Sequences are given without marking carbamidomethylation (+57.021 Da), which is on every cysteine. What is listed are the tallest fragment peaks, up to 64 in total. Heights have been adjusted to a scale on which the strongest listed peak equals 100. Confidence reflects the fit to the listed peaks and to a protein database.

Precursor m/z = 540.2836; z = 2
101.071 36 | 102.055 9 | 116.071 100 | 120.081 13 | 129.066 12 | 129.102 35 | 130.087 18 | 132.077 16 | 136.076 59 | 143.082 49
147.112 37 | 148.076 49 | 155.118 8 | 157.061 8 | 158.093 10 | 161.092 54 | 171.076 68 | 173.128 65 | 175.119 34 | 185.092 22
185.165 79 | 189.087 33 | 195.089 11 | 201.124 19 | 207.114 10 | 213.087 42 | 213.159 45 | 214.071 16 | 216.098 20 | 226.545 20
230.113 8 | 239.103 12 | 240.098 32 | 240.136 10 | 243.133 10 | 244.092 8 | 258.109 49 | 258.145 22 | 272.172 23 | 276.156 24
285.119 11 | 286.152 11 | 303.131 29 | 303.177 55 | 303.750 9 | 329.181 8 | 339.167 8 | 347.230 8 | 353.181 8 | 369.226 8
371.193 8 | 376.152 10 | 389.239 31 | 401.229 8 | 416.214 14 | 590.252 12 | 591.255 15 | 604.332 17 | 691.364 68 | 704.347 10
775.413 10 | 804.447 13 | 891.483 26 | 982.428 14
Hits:
#1 STSISSQLEK 99%
From protein: Uncharacterized protein, isoform C (Dmel\CG11883, A8DY95)
Residues: 192-201
Protein's organism: Drosophila melanogaster
Measured neutral mass: 1078.553 Da
What each peak is: y1 147.112, y2 276.156, y3 389.239, y5 604.332, y6 691.364, y7 804.447, y8 891.483, b2 189.087, y1-H2O 129.102, y1-NH3 130.087, y2-H2O 258.145, b2-H2O 171.076, b3-H2O 258.109, b4-H2O 371.193, a2 161.092, internal SSQ-H2O 285.119, internal SSQ 303.131, internal SQL 329.181, internal ISSQ 416.214, immonium Q 101.071, immonium E 102.055

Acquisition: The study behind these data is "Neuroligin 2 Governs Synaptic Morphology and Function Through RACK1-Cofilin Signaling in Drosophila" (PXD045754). The specimen is from Drosophila melanogaster. Recorded for this sample: extract: affinity pull-down. Peptides were produced with trypsin as the protease. The mass spectrometer used was Q Exactive, with HCD as the fragmentation method.